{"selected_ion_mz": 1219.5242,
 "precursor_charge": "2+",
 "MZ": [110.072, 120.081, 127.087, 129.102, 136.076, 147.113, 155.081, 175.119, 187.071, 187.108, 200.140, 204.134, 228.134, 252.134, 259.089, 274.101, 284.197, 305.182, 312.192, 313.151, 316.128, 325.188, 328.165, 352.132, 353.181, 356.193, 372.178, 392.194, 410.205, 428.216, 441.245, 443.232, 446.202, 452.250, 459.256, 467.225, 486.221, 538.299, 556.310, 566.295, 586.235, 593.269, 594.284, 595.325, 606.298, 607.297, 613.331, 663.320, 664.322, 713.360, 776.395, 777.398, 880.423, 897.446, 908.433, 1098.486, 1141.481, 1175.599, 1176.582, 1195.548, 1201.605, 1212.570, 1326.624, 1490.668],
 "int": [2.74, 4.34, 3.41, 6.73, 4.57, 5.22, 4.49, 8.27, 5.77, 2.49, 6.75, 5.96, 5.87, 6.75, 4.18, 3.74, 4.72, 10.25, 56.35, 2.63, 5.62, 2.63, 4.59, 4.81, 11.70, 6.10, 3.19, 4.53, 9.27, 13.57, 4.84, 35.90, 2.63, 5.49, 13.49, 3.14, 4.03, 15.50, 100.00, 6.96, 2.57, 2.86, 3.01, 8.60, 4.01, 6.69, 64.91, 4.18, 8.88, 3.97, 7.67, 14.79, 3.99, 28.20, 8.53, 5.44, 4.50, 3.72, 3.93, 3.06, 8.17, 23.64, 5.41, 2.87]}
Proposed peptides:
1) GESTDGSSVEYNPW[+31.9898]PSFNFTGK	0.90
PTMs: dioxidation on W14
Chemical formula: C107H148N26O40
Calculated monoisotopic mass: 2437.0346 Da
Precursor error: -0.3 ppm
Intensity explained: 21%
Precursor neutral mass: 2437.034 Da
Residues the ladder does not order: G1-E2, T4-Y11, P13-W14, P15-S16
Peak identities: 120.081 is imm F; 129.102 is y1-H2O; 136.076 is imm Y; 147.113 is y1; 187.071 is b2; 187.108 is y2-NH3; 204.134 is y2; 274.101 is b3; 305.182 is y3; 452.250 is y4; 566.295 is y5; 713.360 is y6; 880.423 is y8-NH3; 897.446 is y8; 1098.486 is y9-NH3; 1195.548 is y10-NH3; 1212.570 is y10; 1326.624 is y11

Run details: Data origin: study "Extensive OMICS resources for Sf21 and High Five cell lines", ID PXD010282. Organisms in this study: Spodoptera frugiperda and Trichoplusia ni. Enzymatic digestion was performed using trypsin. Multiply charged fragments may be listed at their singly charged m/z, since the data were charge-deconvoluted.